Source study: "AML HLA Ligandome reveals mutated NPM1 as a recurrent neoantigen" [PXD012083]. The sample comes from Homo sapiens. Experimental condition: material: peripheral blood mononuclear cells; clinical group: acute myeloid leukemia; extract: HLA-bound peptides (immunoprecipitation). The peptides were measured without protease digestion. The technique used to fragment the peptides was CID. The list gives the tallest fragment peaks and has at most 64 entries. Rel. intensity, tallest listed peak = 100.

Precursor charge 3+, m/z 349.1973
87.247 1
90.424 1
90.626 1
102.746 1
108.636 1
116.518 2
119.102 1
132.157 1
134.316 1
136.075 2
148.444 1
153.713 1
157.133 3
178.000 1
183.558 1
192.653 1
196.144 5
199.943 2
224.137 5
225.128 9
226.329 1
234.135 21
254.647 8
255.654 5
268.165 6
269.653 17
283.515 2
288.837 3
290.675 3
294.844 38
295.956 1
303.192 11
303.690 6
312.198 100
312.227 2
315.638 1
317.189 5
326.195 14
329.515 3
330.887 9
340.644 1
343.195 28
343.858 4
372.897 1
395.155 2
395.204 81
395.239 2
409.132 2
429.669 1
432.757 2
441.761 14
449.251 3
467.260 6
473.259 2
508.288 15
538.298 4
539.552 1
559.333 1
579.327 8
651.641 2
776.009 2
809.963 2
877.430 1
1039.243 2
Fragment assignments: 395.204 y4, 508.288 y5, 254.647 y5^2, 579.327 y6, 467.260 b5, 234.135 b5^2, 538.298 b6, 269.653 b6^2, 326.195 b7^2, 449.251 b5-H2O, 225.128 b5-H2O^2, 317.189 b7-H2O^2, 343.195 p-H2O^3
Leading candidate: SPKPGALHPAA (highly likely)
Monoisotopic mass: 1044.5716 Da
Mass error: -1.5 ppm
Matched intensity: 44%
Bonds covered: 3 of 10
From protein: Voltage-dependent T-type calcium channel subunit alpha-1G (CACNA1G, O43497)
Protein positions: 1903-1913
Species: Homo sapiens
Precursor neutral mass: 1044.570 Da